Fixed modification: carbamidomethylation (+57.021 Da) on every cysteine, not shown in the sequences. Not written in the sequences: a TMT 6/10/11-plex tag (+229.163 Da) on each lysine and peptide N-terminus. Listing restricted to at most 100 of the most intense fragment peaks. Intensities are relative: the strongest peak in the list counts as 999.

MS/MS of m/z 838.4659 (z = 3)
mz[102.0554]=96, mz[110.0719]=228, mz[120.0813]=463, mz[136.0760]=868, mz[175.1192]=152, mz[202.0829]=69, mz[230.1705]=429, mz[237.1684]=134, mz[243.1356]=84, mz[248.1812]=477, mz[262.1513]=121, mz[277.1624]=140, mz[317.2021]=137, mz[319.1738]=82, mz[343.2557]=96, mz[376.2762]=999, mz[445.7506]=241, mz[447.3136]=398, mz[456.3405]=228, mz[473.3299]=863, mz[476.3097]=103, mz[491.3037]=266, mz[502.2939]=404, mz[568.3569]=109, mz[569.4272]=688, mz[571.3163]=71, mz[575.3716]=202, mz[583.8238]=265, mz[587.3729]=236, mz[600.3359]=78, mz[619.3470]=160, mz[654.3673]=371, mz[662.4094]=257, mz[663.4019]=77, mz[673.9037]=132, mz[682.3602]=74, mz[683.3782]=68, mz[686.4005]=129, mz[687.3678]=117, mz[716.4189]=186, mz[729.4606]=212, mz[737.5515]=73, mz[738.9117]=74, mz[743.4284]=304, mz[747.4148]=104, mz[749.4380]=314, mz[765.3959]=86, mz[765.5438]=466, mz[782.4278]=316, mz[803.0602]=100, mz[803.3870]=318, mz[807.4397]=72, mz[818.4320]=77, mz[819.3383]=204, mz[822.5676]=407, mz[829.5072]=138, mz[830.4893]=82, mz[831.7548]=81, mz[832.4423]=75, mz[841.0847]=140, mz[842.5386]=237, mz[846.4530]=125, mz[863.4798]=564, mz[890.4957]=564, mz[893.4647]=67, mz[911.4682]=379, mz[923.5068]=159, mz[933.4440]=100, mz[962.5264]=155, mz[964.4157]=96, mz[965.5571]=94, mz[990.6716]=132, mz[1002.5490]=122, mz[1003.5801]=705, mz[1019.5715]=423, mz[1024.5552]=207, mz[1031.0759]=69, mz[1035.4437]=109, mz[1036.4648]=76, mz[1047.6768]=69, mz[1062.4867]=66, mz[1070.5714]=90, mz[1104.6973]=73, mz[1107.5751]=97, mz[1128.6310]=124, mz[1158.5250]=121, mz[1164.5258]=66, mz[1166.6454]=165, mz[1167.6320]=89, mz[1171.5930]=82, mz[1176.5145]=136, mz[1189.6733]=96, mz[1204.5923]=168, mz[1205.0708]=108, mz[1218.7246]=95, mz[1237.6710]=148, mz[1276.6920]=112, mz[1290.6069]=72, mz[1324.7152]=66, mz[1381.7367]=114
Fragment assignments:
376.2762	y1 +K
447.3136	y2 +A
575.3716	y3 +Q
662.4094	y4 +S
749.4380	y5 +S
863.4798	y6 +N
1019.5715	y8 +GV
1189.6733	y10 +GL
686.4005	b5
743.4284	b6 +G
890.4957	b7 +F
1003.5801	b8 +L
1166.6454	b9 +Y
1237.6710	b10 +A
1324.7152	b11 +S
1381.7367	b12 +G
846.4530	y6-NH3
1002.5490	y8-NH3
962.5264	y17-NH3^2
120.0813	imm(F)
136.0760	imm(Y)
230.1705	tag ion
Ranking:
1) GQTGLGFLYASGLGVNSSQAK	0.99
Elemental formula: C106[13C]8H183N27[15N]2O34
Calculated mass: 2512.3691 Da
Matched intensity: 37%
Cleavages seen: 15 of 20
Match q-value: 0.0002
Residues the ladder does not order: G1-L5, G14-V15

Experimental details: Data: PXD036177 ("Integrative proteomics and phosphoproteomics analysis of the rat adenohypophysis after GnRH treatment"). Taxonomy: Rattus norvegicus. Experimental condition: material: adenohypophysis; multiplexed conditions: negative control and GnRH (gonadorelin) treated. Protease used: trypsin. Spectra were recorded on Q Exactive HF using HCD fragmentation.